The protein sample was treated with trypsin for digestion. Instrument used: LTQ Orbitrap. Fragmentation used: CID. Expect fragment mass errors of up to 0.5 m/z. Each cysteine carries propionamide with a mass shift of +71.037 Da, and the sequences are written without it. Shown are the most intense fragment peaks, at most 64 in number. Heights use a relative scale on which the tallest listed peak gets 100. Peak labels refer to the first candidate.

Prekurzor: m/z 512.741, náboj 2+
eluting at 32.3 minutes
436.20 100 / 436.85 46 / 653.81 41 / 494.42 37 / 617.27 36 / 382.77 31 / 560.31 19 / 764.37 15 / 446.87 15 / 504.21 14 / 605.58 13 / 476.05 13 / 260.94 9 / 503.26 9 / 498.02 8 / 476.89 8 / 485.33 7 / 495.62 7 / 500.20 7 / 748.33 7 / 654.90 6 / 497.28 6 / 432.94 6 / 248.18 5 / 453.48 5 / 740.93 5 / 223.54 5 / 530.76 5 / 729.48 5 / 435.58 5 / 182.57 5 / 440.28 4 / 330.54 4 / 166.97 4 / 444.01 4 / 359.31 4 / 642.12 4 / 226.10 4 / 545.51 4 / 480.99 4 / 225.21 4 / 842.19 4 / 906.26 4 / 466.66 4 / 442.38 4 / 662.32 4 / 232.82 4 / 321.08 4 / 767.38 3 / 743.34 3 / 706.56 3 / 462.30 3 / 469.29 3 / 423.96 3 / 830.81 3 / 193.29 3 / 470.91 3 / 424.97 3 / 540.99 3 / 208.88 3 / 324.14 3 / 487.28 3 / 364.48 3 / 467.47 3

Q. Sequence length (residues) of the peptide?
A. It has 10 residues.

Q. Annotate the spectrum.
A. 248.18 (y2) | 260.94 (b2) | 382.77 (y8++) | 485.33 (y5-H2O) | 503.26 (y5) | 560.31 (y6) | 617.27 (y7) | 764.37 (y8)

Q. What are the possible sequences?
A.
#1 EMFGGPGTTK (confident)

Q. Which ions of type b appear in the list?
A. b2.

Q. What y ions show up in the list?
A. y2, y5, y6, y7 and y8.

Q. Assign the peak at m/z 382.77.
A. m/z 382.77 is assigned as y8++, that is, the last 8 residues (FGGPGTTK), charge 2+.